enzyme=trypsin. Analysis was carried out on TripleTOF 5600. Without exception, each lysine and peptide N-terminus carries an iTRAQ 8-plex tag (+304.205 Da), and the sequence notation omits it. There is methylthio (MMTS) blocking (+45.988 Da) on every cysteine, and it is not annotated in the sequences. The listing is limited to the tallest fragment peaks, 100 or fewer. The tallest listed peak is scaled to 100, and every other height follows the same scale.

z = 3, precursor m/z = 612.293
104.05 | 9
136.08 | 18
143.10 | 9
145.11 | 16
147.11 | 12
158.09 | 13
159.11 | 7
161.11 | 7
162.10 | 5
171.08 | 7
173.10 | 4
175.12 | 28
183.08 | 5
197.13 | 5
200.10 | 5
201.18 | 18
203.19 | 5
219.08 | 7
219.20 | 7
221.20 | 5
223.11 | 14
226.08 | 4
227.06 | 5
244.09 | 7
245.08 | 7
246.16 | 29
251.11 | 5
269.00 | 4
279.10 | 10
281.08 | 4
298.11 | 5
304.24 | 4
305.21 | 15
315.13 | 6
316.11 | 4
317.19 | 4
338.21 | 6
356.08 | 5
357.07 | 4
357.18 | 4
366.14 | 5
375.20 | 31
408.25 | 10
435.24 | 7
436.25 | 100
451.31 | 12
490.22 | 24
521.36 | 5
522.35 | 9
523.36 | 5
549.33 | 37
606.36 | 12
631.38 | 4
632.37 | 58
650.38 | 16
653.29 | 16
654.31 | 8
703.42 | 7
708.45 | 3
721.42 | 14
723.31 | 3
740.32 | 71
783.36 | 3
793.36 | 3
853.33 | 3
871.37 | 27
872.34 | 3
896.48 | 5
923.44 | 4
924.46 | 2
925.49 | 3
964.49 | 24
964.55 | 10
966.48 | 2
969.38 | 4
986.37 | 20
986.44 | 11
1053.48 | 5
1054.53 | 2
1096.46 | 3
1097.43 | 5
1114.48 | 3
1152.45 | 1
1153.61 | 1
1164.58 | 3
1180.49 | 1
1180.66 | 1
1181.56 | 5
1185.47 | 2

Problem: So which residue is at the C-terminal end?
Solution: Arginine (R).

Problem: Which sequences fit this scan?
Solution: MLTAQDMSYDEAR 0.99

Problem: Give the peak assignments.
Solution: {"b1": 436.25, "y6": 740.32, "b3-H2O": 632.37, "b2": 549.33, "y3": 375.20, "y2": 246.16, "y1": 175.12, "y7": 871.37, "b6": 964.49, "y4": 490.22, "y8": 986.37, "immonium Y": 136.08, "y5": 653.29, "b3": 650.38, "whole tag": 305.21, "b4": 721.42, "y1-NH3": 158.09, "internal-YD": 279.10, "immonium M": 104.05, "b4-H2O": 703.42, "internal-AQD": 315.13, "internal-AQ": 200.10, "y9-NH3": 1097.43, "internal-DEA": 316.11, "y3-H2O": 357.18, "y6-NH3": 723.31, "b8-H2O": 1164.58, "y10": 1185.47}

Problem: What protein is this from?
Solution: Spectrin beta chain, non-erythrocytic 1 (SPTBN1, Q01082), residues 1295 to 1307.

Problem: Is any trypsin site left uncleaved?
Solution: Missed cleavages: none.

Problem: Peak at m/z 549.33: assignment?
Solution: Identity of m/z 549.33: b2 - the first 2 residues (ML), charge 1+.